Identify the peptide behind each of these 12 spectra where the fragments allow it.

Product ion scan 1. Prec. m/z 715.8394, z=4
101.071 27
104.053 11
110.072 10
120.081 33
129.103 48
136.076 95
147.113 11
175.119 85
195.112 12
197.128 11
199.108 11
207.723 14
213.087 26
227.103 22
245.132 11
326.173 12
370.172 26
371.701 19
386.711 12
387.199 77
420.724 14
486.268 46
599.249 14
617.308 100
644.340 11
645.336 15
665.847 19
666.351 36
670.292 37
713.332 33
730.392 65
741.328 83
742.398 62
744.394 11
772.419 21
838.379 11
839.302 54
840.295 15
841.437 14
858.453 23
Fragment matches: y1+ at 175.12; y3+ at 387.20; y4+ at 486.27; y5+ at 617.31; y6+ at 730.39; y7+ at 858.45; b9+ at 839.30; y3-NH3+ at 370.17; y7-H2O++ at 420.72; b7-H3PO4+ at 599.25; b8-H3PO4+ at 670.29; b9-H3PO4+ at 741.33; b10-H3PO4+ at 838.38; int. PP at 195.11; int. VP at 197.13; int. PD at 213.09; int. IM at 245.13; immonium Q at 101.07; immonium M at 104.05
Sequence: DSGRGGS[Phospho]AAPPPLKEGEDSLQIMVPDR picked at isotope +1 45% or DS[Phospho]GRGGSAAPPPLKEGEDSLQIMVPDR picked at isotope +1 45%
Localization is not certain.

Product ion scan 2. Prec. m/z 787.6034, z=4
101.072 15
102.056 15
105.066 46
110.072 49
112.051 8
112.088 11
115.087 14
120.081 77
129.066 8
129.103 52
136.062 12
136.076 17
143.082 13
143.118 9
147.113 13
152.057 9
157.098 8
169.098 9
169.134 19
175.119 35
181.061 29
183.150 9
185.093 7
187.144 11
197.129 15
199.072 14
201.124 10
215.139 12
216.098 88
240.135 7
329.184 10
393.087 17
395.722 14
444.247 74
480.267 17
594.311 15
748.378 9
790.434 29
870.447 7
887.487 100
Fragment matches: y1+ at 175.12; y4+ at 480.27; y5+ at 594.31; y7+ at 790.43; y7++ at 395.72; y8+ at 887.49; y8++ at 444.25; b2+ at 216.10; b3+ at 329.18; b2-NH3+ at 199.07; int. PV-CO at 169.13; int. TI-CO at 187.14; int. PV at 197.13; int. TI at 215.14; immonium Q at 101.07; immonium E at 102.06; immonium H at 110.07; immonium R-NH3 at 112.09; immonium Y at 136.08
Sequence: SQLENDQDYS[Phospho]PHREEHTIPPVNPHAR picked at isotope +1 45% or SQLEN[Deamidated]DQDY[Phospho]SPHREEHTIPPVNPHAR 25% or SQLENDQDY[Phospho]SPHREEHTIPPVNPHAR picked at isotope +1 5% or SQLENDQ[Deamidated]DY[Phospho]SPHREEHTIPPVNPHAR 5%

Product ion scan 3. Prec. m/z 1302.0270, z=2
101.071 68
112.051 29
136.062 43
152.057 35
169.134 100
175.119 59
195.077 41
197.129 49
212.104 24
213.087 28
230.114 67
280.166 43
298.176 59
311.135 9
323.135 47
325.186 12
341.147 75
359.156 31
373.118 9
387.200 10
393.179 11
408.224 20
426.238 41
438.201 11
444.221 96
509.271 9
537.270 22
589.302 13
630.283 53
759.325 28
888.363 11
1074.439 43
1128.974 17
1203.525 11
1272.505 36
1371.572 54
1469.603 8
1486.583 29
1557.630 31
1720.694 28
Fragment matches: y1+ at 175.12; y3+ at 387.20; y4+ at 444.22; y6+ at 630.28; y7+ at 759.33; y8+ at 888.36; y10+ at 1074.44; b3+ at 359.16; y12-H3PO4+ at 1272.51; y13-H3PO4+ at 1371.57; y14-H3PO4+ at 1486.58; y15-H3PO4+ at 1557.63; y16-H3PO4+ at 1720.69; b2-H2O+ at 213.09; b3-H2O+ at 341.15; b4-H2O+ at 438.20; b5-H2O+ at 537.27; int. PV-CO at 169.13; int. PV at 197.13; int. TQ-H2O at 212.10; int. TQ at 230.11; int. PVT-H2O at 280.17; int. PVT at 298.18; int. QPV at 325.19; int. TQY at 393.18; int. TQPV at 426.24; int. PVTQY at 589.30; immonium Q at 101.07
Sequence: ETQPVTQYADVS[Phospho]EGEEEGEGPDR picked at isotope +1 99%

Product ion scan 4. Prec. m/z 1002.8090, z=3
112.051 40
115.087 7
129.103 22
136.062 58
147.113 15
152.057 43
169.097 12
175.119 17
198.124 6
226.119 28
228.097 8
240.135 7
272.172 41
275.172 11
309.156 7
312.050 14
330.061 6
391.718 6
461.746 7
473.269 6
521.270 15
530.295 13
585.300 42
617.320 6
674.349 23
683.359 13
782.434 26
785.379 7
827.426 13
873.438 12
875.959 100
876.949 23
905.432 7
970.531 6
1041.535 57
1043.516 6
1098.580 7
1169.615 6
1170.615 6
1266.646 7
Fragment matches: y1+ at 147.11; y3+ at 275.17; y5+ at 473.27; y6+ at 530.30; y7+ at 617.32; y8+ at 674.35; y10+ at 873.44; y12+ at 1041.54; y12++ at 521.27; y13++ at 585.30; y14+ at 1266.65; b7+ at 683.36; b8+ at 782.43; b8++ at 391.72; y1-H2O+ at 129.10; y9-NH3+ at 785.38; b10-H2O++ at 461.75; int. PAA at 240.14
Sequence: RGQQAAAVSASASASGSAT[Phospho]PQPAAQGSGPTGAK picked at isotope +1 35% or RGQQAAAVSASAS[Phospho]ASGSATPQPAAQGSGPTGAK picked at isotope +1 15% or RGQQAAAVS[Phospho]ASASASGSATPQPAAQGSGPTGAK picked at isotope +1 10% or RGQQAAAVSASASAS[Phospho]GSATPQPAAQGSGPTGAK picked at isotope +1 10%
Localization is not certain.

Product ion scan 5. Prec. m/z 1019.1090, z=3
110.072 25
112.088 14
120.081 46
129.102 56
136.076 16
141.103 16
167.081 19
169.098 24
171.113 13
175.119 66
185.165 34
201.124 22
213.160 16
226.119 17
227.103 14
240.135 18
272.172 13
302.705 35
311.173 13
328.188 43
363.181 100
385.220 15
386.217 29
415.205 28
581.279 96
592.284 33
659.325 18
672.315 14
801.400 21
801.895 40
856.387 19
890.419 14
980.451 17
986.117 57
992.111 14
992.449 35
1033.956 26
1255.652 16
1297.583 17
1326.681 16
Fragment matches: y1+ at 175.12; y3+ at 363.18; y6+ at 672.32; y8+ at 856.39; y12++ at 592.28; y20++ at 1033.96; b5+ at 415.21; b7-H3PO4+ at 581.28; b10-H3PO4+ at 890.42; p-H3PO4+++ at 986.12; int. AP-CO at 141.10; int. AP at 169.10; immonium R-NH3 at 112.09; immonium Y at 136.08
Sequence: GGSGRPS[Phospho]PPN[Deamidated]GYSAPYMNGGGRPSPPDGMR picked at isotope +1 65% or GGSGRPS[Phospho]PPNGYSAPYMNGGGRPSPPDGMR picked at isotope +2 15% or GGSGRPS[Phospho]PPNGYSAPYMN[Deamidated]GGGRPSPPDGMR picked at isotope +1 5%
Deamidation and a 13C precursor both add about 1 Da.

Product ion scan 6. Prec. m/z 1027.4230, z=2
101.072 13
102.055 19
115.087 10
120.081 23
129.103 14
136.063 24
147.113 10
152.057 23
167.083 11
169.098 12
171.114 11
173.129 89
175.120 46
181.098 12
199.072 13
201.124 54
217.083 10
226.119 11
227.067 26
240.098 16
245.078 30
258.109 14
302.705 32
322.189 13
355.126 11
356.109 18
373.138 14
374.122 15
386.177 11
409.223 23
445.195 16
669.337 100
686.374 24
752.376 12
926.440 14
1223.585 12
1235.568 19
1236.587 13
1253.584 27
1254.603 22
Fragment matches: y1+ at 175.12; y2+ at 322.19; y3+ at 409.22; y5+ at 669.34; b2+ at 201.12; b4+ at 445.20; y6-H3PO4+ at 752.38; y8-H3PO4+ at 926.44; y11-H3PO4+ at 1253.58; a2+ at 173.13; int. ES-H2O at 199.07; int. ES at 217.08; int. QP at 226.12; int. ED-H2O at 227.07; int. EQ-H2O at 240.10; int. ED at 245.08; int. EQ at 258.11; int. DEQ-H2O at 355.13; int. EDE-H2O at 356.11; int. DEQ at 373.14; int. EDE at 374.12; immonium Q at 101.07; immonium E at 102.06; immonium F at 120.08
Sequence: SIEDEQPTESST[Phospho]PYSFR picked at isotope +1 75% or SIEDEQPTES[Phospho]STPYSFR picked at isotope +1 5% or SIEDEQPTESS[Phospho]TPYSFR picked at isotope +1 5%
Localization is not certain.

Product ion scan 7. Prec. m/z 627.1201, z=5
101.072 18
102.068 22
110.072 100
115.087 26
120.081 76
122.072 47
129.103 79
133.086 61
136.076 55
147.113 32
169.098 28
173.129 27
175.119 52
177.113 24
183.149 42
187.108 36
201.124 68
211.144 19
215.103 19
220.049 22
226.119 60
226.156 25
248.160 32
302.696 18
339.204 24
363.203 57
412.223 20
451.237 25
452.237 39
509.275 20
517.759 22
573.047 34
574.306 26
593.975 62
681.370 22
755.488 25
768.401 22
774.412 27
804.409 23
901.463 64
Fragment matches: y1+ at 147.11; y2+ at 248.16; y7+ at 804.41; y8+ at 901.46; y8++ at 451.24; y1-H2O+ at 129.10; b4-H3PO4+ at 412.22; b5-H3PO4+ at 509.28; b8-H3PO4+ at 774.41; int. LPQ at 339.20; int. PPPA at 363.20; immonium Q at 101.07; immonium H at 110.07
Sequence: T[Phospho]QSLPPPALPQLVAEQHMPIPPTDKDTK picked at isotope +2 70% or TQS[Phospho]LPPPALPQLVAEQHMPIPPTDKDTK picked at isotope +2 20%
Localization is not certain.

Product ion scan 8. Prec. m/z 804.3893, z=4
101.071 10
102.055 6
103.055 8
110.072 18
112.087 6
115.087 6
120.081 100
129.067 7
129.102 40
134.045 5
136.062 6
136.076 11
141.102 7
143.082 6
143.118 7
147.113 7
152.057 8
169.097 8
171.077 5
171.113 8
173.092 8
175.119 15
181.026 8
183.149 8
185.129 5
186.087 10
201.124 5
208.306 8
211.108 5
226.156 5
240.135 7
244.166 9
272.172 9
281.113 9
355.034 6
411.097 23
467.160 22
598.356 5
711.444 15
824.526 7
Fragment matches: none made
Sequence: no peptide assigned

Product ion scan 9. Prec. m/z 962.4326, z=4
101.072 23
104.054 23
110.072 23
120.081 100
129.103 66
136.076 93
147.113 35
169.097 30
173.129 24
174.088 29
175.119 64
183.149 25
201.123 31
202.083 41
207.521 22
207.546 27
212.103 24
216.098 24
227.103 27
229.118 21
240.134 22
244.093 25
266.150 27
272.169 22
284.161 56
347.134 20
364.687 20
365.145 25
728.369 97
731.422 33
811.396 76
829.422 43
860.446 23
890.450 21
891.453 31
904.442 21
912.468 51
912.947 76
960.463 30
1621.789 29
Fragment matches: y1+ at 175.12; y6+ at 728.37; y6++ at 364.69; y7+ at 829.42; y8+ at 960.46; b2+ at 201.12; y7-H2O+ at 811.40; b3-H2O+ at 284.16; a2+ at 173.13; int. PA at 169.10; int. GGP at 212.10; int. NE-CO at 216.10; int. PE at 227.10; int. EV at 229.12; int. NE at 244.09; immonium Q at 101.07; immonium M at 104.05; immonium F at 120.08; immonium Y at 136.08
Sequence: ISTVPEDNEDEY[Phospho]DNESIRFGGPEVLMTPAQEQR picked at isotope +1 30% or IST[Phospho]VPEDNEDEYDNESIRFGGPEVLMTPAQEQR picked at isotope +1 15% or ISTVPEDNEDEYDNES[Phospho]IRFGGPEVLMTPAQEQR picked at isotope +1 10%
Localization is not certain.

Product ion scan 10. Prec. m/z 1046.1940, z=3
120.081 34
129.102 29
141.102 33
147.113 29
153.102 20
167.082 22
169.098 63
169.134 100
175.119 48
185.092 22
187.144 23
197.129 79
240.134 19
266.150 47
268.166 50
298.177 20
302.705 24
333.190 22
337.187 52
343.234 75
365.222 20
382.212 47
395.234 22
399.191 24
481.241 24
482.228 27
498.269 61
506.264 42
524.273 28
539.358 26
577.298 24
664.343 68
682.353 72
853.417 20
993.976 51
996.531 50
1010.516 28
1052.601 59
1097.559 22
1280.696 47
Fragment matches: y1+ at 147.11; y3+ at 343.23; y5+ at 539.36; y10+ at 1052.60; y12+ at 1280.70; y1-H2O+ at 129.10; b3-H2O+ at 240.13; b6-H3PO4+ at 481.24; immonium F at 120.08
Sequence: SAVGS[Phospho]PFATAPAPAPAPVANPMPSVETPVPVK picked at isotope +2 25% or S[Phospho]AVGSPFATAPAPAPAPVANPMPSVETPVPVK picked at isotope +2 20% or SAVGSPFAT[Phospho]APAPAPAPVANPMPSVETPVPVK picked at isotope +2 10%
Localization is not certain.

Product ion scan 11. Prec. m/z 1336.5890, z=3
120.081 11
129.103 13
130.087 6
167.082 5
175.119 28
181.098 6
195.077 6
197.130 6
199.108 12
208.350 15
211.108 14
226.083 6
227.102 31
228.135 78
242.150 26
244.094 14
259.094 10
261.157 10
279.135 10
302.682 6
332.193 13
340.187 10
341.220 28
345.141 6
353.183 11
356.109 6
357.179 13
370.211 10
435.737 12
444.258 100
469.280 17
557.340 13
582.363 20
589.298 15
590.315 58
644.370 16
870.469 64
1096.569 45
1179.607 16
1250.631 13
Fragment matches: y6+ at 590.32; y1-H2O+ at 129.10; y1-NH3+ at 130.09
Sequence: AGQNPHLAAAAQLEEPLTEDDMGTQTET[Phospho]MGEVPATSSK picked at isotope +2 25% or AGQNPHLAAAAQLEEPLTEDDMGTQT[Phospho]ETMGEVPATSSK picked at isotope +2 5%
Localization is not certain.

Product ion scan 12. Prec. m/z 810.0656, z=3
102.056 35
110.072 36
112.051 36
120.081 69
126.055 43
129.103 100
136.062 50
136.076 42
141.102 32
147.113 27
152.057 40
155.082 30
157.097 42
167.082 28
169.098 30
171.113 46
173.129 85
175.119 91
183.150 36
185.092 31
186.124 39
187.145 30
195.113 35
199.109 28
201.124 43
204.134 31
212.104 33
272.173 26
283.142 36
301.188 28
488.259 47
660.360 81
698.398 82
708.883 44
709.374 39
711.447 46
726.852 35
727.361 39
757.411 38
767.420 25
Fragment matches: y1+ at 175.12; y6+ at 488.26; y8+ at 698.40; b2+ at 157.10; y9-H3PO4+ at 767.42; y15-H3PO4++ at 660.36; y16-H3PO4++ at 708.88; y17-H3PO4++ at 757.41; a2+ at 129.10; immonium E at 102.06
Sequence: GVEMNAITPPPPSSALS[Phospho]PLGAAGGR picked at isotope +1 85%

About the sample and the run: The sample was sourced from Neurospora crassa. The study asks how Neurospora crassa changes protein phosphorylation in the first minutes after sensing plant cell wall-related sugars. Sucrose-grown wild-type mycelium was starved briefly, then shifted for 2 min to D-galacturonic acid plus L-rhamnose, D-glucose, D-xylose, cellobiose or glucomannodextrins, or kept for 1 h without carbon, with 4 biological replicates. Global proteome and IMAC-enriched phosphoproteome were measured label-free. Peptides were generated by digestion with trypsin. The data come from Q Exactive.